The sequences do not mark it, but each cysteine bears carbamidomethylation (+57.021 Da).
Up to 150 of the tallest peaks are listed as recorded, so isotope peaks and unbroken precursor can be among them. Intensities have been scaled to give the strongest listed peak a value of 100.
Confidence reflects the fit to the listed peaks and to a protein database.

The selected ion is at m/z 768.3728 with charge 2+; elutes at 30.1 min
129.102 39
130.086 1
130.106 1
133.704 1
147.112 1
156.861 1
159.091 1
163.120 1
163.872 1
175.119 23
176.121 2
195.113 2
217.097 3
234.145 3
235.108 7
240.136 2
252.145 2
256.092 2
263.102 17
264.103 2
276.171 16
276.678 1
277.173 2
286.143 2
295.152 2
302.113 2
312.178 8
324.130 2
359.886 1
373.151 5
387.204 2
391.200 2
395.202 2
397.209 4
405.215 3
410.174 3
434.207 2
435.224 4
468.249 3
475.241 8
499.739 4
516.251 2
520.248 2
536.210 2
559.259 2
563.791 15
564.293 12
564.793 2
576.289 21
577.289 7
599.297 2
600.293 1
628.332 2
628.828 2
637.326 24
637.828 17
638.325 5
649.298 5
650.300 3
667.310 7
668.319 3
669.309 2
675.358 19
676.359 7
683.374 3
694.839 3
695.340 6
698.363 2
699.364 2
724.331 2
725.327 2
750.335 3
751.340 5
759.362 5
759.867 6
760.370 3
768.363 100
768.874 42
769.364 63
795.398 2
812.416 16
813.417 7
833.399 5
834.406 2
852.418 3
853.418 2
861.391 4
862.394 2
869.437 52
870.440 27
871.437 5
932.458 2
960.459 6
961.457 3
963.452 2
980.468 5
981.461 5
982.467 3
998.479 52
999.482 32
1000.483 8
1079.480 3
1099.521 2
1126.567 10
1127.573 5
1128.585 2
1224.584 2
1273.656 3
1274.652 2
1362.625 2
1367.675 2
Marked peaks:
y1 +R 175.119
y2 +H 312.178
y3 +Y 475.241
y4 +T 576.289
y5 +V 675.358
y6 +H 812.416
y7 +G 869.437
y7²⁺ 435.224
y8 +E 998.479
y9 +K 1126.567
y9²⁺ 563.791
y10 +F 1273.656
y10²⁺ 637.326
y11²⁺ +D 694.839
b2 +FD 263.102
b3 +F 410.174
b5 +KE 667.310
b6 +G 724.331
b7 +H 861.391
b8 +V 960.459
y2-NH3 295.152
y4-NH3 559.259
y7-NH3 852.418
y8-H2O 980.468
b5-H2O 649.298
a2 235.108
a7 833.399
a8 932.458
p-H2O²⁺ 759.362
p-NH3²⁺ 759.867
FK internal 276.171
EGH internal 324.130
FKE-H2O internal 387.204
DFK internal 391.200
GHVT internal 395.202
FKE internal 405.215
y1 iso1 176.121
b2 iso1 264.103
FK internal iso1 277.173
y9²⁺ iso1 564.293
y9²⁺ iso2 564.793
y4 iso1 577.289
y10²⁺ iso1 637.828
y10²⁺ iso2 638.325
b5-H2O iso1 650.300
b5 iso1 668.319
y5 iso1 676.359
p-NH3²⁺ iso1 760.370
y6 iso1 813.417
a7 iso1 834.406
y7-NH3 iso1 853.418
b7 iso1 862.394
y7 iso1 870.440
y7 iso2 871.437
b8 iso1 961.457
y8 iso1 999.482
y8 iso2 1000.483
y9 iso1 1127.573
y9 iso2 1128.585
y10 iso1 1274.652
Sequences that fit:
  FDFKEGHVTYHR (99%)
Mods: none | Bonds covered: 11 of 11 | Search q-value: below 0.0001 | Protein's organism: Homo sapiens | Observed mass: 1534.731 Da

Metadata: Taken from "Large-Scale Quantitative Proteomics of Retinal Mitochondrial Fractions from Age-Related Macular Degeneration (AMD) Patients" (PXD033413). Organism: Homo sapiens. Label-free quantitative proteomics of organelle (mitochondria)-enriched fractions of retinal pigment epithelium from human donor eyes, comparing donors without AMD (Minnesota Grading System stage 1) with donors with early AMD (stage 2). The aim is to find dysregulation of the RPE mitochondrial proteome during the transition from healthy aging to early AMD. Experimental condition: material: retinal pigment epithelium, organelle-enriched fraction; clinical group: no AMD (Minnesota Grading System stage 1). The peptides result from digestion with trypsin. Source instrument: Orbitrap Fusion Lumos.